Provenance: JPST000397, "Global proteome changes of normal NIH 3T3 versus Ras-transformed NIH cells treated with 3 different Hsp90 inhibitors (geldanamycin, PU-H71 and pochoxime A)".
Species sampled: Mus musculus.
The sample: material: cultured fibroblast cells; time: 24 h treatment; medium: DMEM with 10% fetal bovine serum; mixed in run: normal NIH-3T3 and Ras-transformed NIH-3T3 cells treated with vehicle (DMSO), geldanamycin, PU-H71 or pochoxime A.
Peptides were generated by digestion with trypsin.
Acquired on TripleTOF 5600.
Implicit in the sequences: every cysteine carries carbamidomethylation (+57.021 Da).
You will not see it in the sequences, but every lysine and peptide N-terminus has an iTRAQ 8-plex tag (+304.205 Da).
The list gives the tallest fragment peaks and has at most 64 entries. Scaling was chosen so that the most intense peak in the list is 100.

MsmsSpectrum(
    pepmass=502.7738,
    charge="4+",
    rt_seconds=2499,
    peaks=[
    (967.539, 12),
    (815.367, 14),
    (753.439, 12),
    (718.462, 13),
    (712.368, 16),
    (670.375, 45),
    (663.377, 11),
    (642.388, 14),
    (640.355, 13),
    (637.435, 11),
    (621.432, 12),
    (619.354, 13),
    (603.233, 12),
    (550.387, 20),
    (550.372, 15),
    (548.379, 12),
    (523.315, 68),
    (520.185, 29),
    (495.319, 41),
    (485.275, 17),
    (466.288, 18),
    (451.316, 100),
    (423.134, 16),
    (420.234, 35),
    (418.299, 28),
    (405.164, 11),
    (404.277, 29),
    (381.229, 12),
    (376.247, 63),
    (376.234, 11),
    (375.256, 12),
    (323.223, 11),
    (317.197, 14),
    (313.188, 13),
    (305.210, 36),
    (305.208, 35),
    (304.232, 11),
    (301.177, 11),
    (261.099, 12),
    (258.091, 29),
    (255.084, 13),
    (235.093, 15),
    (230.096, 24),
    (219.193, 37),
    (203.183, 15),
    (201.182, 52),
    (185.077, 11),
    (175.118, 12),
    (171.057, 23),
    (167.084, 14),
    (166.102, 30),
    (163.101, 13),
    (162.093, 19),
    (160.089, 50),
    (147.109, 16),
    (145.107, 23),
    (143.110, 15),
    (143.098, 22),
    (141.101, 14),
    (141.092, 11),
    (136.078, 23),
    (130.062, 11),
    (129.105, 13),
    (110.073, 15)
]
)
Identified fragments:
mz,ion
305.210,intact tag
376.247,b1
423.134,internal CFD
451.316,y1
495.319,a2
520.185,internal PCFD
523.315,b2
550.387,y2
621.432,y3
642.388,a3
670.375,b3
Best match: AFFPCFDTPAVK (99%)
Calculated mass: 2007.0749 Da | Mass error: -4.4 ppm | Explained intensity: 32% | Cleavages seen: 6 of 11 | Source protein: Aminopeptidase B (Rnpep, Q8VCT3) | Measured neutral mass: 2007.066 Da